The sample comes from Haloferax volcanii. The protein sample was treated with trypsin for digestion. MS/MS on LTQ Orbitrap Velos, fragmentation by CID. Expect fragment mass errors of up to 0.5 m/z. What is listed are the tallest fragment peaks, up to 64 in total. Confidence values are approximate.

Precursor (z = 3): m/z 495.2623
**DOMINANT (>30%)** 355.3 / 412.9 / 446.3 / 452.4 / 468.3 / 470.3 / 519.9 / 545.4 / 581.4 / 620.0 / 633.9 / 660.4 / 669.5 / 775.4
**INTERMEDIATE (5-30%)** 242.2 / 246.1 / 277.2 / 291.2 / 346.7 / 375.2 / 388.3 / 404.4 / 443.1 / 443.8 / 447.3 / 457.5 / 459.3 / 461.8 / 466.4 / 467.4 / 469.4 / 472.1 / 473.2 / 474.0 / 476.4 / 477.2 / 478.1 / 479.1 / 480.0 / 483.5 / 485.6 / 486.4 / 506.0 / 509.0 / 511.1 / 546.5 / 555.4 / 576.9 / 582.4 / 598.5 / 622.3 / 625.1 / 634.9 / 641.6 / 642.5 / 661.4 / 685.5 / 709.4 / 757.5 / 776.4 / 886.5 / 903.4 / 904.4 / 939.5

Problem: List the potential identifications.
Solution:
* RPDVLQDDVAEVK, near certain, 99%

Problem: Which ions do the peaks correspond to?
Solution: 775.4 [y7] | 468.3 [b4] | 581.4 [b5] | 519.9 [b9++] | 446.3 [y4] | 355.3 [b6++] | 470.3 [b8++] | 452.4 [y8++] | 620.0 [b11++] | 660.4 [y6] | 669.5 [b12++] | 412.9 [b7++] | 545.4 [y5] | 903.4 [y8] | 555.4 [b10++] | 776.4 [y7 isotope] | 291.2 [b5++] | 709.4 [b6] | 388.3 [y7++] | 469.4 [b4 isotope] | 582.4 [b5 isotope] | 509.0 [y9++] | 375.2 [y3] | 939.5 [b8] | 546.5 [y5 isotope] | 904.4 [y8 isotope] | 447.3 [y4 isotope] | 661.4 [y6 isotope] | 246.1 [y2]

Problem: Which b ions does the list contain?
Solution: b4, b5, b6, b7, b8, b9, b10, b11 and b12.

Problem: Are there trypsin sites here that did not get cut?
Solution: Missed sites: 0.

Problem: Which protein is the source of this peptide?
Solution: Large ribosomal subunit protein uL15 (rpl15, A0A6C0UYD0), residues 54 to 66; it is shared, with other genes numbering 1.